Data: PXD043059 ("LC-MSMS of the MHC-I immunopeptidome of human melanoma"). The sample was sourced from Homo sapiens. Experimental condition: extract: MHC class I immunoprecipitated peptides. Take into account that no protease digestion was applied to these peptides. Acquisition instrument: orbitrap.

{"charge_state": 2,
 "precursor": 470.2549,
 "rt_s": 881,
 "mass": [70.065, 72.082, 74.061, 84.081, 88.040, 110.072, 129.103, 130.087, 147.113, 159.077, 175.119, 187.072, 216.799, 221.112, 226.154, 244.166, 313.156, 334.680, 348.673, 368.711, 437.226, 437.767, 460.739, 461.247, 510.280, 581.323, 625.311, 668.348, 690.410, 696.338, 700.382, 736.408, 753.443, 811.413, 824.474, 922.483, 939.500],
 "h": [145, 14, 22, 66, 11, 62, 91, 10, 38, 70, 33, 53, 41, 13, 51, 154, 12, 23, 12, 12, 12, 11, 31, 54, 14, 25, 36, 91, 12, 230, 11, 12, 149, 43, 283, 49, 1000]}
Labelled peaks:
147.113,y1 +K
244.166,y2 +P
753.443,y7
824.474,y8 +A
187.072,b2 +DA
625.311,b6
313.156,b6²⁺
696.338,b7 +A
348.673,b7²⁺
129.103,y1-H2O
130.087,y1-NH3
226.154,y2-H2O
736.408,y7-NH3
368.711,y7-NH3²⁺
88.040,a1
159.077,a2
668.348,a7
461.247,parent-H2O²⁺
939.500,parent
70.065,immonium P
84.081,immonium K-NH3
Leading candidate: DAGPRQAPK (confidence 99%)
Modifications: none
Calculated monoisotopic mass: 938.4934 Da
Intensity explained: 86%
From protein: Disks large-associated protein 4 (DLGAP4, Q9Y2H0)
Position in protein: 746-754
Protein's organism: Homo sapiens
Measured neutral mass: 938.495 Da